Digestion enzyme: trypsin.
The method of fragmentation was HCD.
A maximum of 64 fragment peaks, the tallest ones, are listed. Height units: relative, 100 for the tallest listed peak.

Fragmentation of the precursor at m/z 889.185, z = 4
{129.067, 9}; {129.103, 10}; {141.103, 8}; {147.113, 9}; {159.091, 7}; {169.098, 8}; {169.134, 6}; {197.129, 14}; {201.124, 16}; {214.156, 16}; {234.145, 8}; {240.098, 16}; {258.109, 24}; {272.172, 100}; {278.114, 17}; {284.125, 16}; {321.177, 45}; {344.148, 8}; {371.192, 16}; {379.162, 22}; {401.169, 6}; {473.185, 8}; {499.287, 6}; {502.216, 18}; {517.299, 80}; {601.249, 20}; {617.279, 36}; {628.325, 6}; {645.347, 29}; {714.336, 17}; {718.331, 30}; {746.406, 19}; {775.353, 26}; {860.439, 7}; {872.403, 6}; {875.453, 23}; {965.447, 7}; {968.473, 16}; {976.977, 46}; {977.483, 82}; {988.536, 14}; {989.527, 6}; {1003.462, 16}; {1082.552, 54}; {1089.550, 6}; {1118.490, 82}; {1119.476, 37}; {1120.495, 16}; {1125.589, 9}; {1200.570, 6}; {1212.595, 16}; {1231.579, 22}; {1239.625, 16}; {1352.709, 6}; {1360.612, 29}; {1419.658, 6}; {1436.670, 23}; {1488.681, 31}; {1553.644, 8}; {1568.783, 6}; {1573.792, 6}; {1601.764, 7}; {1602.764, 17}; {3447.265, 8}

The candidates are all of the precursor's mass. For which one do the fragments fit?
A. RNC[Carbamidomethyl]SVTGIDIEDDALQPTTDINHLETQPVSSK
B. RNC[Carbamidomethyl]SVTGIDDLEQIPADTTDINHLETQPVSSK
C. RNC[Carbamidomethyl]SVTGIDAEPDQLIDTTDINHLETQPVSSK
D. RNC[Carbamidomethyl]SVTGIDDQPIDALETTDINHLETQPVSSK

Which one? B, RNC[Carbamidomethyl]SVTGIDDLEQIPADTTDINHLETQPVSSK. Matched b and y ion counts: 17 for A, 22 for B, 16 for C and 17 for D.

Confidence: firm, 99%
Peak assignments: 129.103 y1-18; 141.103 internal PA-28; 147.113 y1; 169.098 internal PA; 169.134 internal PV-28; 197.129 internal PV; 201.124 internal VT; 234.145 y2; 240.098 internal EQ-18; 258.109 internal EQ; 284.125 internal PAD; 321.177 y3; 344.148 internal IDD; 371.192 internal LEQ; 401.169 internal GIDD; 473.185 internal DDLE; 499.287 y5-18; 517.299 y5; 601.249 internal PADTTD; 617.279 b5; 628.325 y6-17; 645.347 y6; 718.331 b6; 746.406 y7; 775.353 b7; 875.453 y8; 968.473 y18-17(2+); 976.977 y18(2+); 977.483 y18(2+)+i; 988.536 y9; 1003.462 b9; 1118.490 b10; 1125.589 y10; 1231.579 b11; 1239.625 y11; 1352.709 y12; 1360.612 b12; 1488.681 b13; 1568.783 y14; 1601.764 b14